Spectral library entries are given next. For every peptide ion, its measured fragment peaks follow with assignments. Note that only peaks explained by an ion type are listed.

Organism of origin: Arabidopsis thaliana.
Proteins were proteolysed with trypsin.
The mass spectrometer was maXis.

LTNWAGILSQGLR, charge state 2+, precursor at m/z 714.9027
m=372.1668 h=14 "NWA internal"
m=456.2532 h=8 "y4-NH3"
m=560.3149 h=8 "y5"
m=569.2704 h=8 "b5-NH3"
m=626.2908 h=16 "b6-NH3"
m=643.3185 h=9 "b6"
m=673.3978 h=20 "y6"
m=786.4810 h=21 "y7"
m=843.5052 h=86 "y8"
m=914.5391 h=100 "y9"
m=1100.6097 h=15 "y10"
Estimated probability: 99%